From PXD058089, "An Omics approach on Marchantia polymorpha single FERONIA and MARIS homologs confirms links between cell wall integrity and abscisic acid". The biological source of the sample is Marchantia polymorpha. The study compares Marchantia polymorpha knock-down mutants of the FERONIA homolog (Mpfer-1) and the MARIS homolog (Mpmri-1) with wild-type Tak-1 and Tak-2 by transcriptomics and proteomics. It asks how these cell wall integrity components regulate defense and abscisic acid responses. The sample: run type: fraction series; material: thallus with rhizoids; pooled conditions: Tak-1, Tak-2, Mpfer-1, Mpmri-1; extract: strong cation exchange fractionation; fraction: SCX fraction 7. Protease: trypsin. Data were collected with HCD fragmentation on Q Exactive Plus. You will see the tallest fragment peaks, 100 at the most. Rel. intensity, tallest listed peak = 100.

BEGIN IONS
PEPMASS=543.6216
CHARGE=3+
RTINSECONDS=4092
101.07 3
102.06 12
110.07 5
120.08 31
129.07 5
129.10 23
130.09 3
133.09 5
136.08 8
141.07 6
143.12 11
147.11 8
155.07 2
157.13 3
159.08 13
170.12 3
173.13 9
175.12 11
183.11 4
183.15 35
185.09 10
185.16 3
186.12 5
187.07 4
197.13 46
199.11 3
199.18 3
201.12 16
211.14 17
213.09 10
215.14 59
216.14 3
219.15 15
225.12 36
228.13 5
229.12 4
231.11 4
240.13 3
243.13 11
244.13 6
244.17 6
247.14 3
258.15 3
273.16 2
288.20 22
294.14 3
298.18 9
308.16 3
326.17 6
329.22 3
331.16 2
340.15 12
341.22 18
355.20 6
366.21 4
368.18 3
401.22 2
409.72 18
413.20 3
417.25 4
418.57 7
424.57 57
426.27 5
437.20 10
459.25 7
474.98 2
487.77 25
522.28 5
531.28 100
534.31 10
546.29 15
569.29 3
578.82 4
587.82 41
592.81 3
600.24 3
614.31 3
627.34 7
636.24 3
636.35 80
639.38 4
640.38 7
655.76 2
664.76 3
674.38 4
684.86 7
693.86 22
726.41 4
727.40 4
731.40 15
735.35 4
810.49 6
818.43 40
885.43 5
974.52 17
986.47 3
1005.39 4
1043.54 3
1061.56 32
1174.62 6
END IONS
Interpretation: ELDPLSGVSGKEELR
Confidence in the match: almost certain
Other contenders: none
Mods: none
Chemical formula: C69H117N19O26
Theoretical neutral mass: 1627.8417 Da
Precursor mass error: +0.8 ppm
From protein: Uncharacterized protein (Mp_6g02180, A0AAF6BMN2)
Precursor neutral mass: 1627.843 Da
Stretches of unproven order: E1-L2
Annotation: 102.06 (a1), 173.13 (internal-LS-CO), 175.12 (y1), 183.11 (internal-LS-H2O), 183.15 (internal-PL-CO), 185.09 (internal-DP-CO), 186.12 (internal-GK), 201.12 (internal-LS), 211.14 (internal-PL), 213.09 (internal-DP), 215.14 (a2), 225.12 (b2-H2O), 229.12 (internal-LD), 240.13 (internal-KE-H2O), 243.13 (b2), 244.13 (internal-SGV), 258.15 (internal-KE), 273.16 (internal-SGK), 288.20 (y2), 298.18 (internal-PLS), 326.17 (internal-LDP), 331.16 (internal-SGVS), 340.15 (b3-H2O), 355.20 (internal-PLSG), 366.21 (y6²⁺), 409.72 (y7²⁺), 413.20 (internal-DPLS), 417.25 (y3), 424.57 (y12³⁺), 437.20 (b4-H2O), 459.25 (y8²⁺), 487.77 (y9²⁺), 522.28 (y10-H2O²⁺), 531.28 (y10²⁺), 546.29 (y4), 578.82 (y11-H2O²⁺), 587.82 (y11²⁺), 627.34 (y12-H2O²⁺), 636.35 (y12²⁺), 674.38 (y5), 684.86 (y13-H2O²⁺), 693.86 (y13²⁺), 731.40 (y6), 818.43 (y7), 974.52 (y9), 1043.54 (y10-H2O), 1061.56 (y10)